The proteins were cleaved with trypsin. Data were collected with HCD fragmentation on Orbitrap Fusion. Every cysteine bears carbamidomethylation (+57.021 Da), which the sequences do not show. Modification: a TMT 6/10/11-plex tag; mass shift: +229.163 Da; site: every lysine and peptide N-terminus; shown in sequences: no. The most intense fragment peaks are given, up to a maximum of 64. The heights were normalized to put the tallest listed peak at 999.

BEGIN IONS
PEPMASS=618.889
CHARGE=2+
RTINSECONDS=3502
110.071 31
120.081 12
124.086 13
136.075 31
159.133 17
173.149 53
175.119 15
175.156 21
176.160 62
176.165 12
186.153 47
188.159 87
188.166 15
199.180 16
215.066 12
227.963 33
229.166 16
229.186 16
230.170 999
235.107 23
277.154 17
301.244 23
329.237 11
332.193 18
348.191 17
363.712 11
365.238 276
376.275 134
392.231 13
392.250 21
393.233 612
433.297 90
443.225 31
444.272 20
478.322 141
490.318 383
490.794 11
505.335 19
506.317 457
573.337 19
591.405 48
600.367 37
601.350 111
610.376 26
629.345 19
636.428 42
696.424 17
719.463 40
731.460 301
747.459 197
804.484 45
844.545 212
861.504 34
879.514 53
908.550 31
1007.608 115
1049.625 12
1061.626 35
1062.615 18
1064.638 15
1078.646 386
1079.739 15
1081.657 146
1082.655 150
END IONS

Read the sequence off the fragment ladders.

With a charge of 2+, the precursor at m/z 618.889 amounts to 1235.763 Da as a neutral molecule.

y ladder as read from the C-terminus, with water plus a proton (19.018) as the base:
y1 376.275: +357.257 = K(+229.16)
y2 433.297: +57.022 = G
y3 490.318: +57.021 = G
y5 731.460: +241.142 = tentatively L/I + Q, order unknown
y6 844.545: +113.085 = L/I
From: last y ion; to: whole peptide (MH+); difference: 392.23 = Y with the terminal +229.16

From the N-terminus, the b series, with one proton (1.007) as its origin:
b1 393.233: +392.226 = Y with the terminal +229.16
b2 506.317: +113.084 = L/I
b4 747.459: +241.142 = tentatively L/I + Q, order unknown
b5 804.484: +57.025 = G
b6 861.504: +57.020 = G
Subtract the last b ion from the whole peptide (MH+, less water): 357.26 = K(+229.16)

Combined: YL[gap 241.142]GGK. These steps give only the mass of each gap. Read L as L or I.

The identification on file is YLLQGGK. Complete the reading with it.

The gap of 241.142 is LQ, calculated 241.143.
Peptide mass: 1235.764 Da (calculated).

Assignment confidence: very strong, 98%
Annotated peaks: 230.170 is tag ion, 393.233 is b1, 506.317 is b2, 490.318 is y3, 731.460 is y5, 365.238 is a1, 844.545 is y6, 747.459 is b4, 478.322 is a2, 376.275 is y1, 601.350 is y4-NH3, 433.297 is y2, 591.405 is a3, 804.484 is b5, 719.463 is a4, 600.367 is y4-H2O, 861.504 is b6, 136.075 is immonium Y, 610.376 is precursor-NH3++